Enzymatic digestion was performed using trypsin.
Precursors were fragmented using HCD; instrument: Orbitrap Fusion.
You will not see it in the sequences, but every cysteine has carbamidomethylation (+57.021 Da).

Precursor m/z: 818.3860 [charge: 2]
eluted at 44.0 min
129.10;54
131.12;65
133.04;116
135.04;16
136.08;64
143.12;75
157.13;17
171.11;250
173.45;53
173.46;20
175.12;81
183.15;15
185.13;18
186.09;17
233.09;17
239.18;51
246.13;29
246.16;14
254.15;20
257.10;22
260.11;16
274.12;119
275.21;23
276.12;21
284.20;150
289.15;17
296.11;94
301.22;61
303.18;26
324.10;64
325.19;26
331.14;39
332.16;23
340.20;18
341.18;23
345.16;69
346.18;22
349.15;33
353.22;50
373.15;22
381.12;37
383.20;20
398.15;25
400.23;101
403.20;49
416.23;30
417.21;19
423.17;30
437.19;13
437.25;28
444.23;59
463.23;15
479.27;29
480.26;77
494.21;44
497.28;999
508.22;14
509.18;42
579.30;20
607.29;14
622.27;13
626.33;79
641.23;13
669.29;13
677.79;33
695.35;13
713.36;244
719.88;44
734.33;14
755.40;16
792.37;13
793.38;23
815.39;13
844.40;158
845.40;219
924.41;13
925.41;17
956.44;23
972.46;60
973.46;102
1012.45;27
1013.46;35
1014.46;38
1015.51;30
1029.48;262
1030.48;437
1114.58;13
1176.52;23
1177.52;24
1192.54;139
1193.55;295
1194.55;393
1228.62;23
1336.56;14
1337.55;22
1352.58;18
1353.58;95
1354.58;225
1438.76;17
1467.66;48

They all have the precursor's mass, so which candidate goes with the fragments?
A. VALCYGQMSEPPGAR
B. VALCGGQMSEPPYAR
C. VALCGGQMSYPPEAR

Candidate A, VALCYGQMSEPPGAR. Tally of matched b and y ions: 17 for A, 7 for B and 7 for C.

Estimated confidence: 99%
Fragment ions: 133.04 [immonium C(cam)]; 136.08 [immonium Y]; 143.12 [a2]; 157.13 [int(AL-CO)]; 171.11 [b2]; 175.12 [y1]; 185.13 [int(AL)]; 186.09 [int(GQ)]; 246.13 [int(LC-CO)]; 246.16 [y2]; 260.11 [int(QM)]; 274.12 [int(LC)]; 284.20 [b3]; 296.11 [int(CY-CO)]; 303.18 [y3]; 324.10 [int(CY)]; 345.16 [int(ALC)]; 349.15 [int(YGQ)]; 381.12 [int(CYG)]; 383.20 [y4-NH3]; 400.23 [y4]; 416.23 [a4]; 437.19 [int(LCY)]; 444.23 [b4]; 480.26 [y5-NH3]; 494.21 [int(LCYG)]; 497.28 [y5]; 508.22 [int(ALCY)]; 509.18 [int(CYGQ)]; 579.30 [a5]; 607.29 [b5]; 626.33 [y6]; 695.35 [y7-H2O]; 713.36 [y7]; 792.37 [b7]; 844.40 [y8]; 972.46 [y9]; 1012.45 [y10-NH3]; 1029.48 [y10]; 1192.54 [y11]; 1352.58 [y12]